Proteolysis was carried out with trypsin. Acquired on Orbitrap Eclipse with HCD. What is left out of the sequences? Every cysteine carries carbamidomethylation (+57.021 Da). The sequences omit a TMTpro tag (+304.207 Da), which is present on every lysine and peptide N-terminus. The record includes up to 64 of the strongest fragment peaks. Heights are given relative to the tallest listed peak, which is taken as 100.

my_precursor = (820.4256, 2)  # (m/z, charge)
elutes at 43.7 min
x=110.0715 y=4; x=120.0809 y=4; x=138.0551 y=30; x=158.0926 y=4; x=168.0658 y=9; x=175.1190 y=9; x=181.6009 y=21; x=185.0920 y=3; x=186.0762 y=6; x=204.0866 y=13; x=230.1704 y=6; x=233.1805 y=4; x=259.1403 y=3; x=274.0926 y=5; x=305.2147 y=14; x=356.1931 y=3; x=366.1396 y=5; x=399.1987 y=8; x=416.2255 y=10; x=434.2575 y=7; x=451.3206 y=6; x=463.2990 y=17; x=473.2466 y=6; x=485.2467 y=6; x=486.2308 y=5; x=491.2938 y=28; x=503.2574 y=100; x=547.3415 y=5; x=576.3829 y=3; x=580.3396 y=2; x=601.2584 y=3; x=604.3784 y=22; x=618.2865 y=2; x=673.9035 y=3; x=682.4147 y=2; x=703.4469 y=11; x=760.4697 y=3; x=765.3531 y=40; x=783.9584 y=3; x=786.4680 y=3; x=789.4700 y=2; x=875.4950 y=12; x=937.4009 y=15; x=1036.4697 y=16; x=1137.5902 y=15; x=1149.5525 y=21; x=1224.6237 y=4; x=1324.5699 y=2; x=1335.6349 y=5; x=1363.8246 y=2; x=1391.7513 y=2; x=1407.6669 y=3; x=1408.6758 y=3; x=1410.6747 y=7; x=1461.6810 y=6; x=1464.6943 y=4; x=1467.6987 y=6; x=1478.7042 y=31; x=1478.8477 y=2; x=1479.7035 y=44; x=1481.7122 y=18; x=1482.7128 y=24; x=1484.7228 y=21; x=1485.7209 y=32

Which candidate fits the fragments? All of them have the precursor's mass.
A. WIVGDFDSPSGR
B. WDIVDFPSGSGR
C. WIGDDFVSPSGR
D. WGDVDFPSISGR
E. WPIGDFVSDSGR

A fits best. How many b and y ions match? 15 for A, 3 for B, 9 for C, 3 for D and 3 for E.

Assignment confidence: secure
Ions assigned: imm F at 120.0809, y(1)-NH3 at 158.0926, y(1) at 175.1190, internal SP at 185.0920, cleaved tag at 305.2147, y(4)-NH3 at 399.1987, y(4) at 416.2255, a(1) at 463.2990, y(5)-H2O at 485.2467, y(5)-NH3 at 486.2308, b(1) at 491.2938, y(5) at 503.2574, a(2) at 576.3829, y(6)-NH3 at 601.2584, b(2) at 604.3784, y(6) at 618.2865, b(3) at 703.4469, b(4) at 760.4697, y(7) at 765.3531, b(5) at 875.4950, y(9) at 937.4009, y(10) at 1036.4697, b(7) at 1137.5902, y(11) at 1149.5525, b(8) at 1224.6237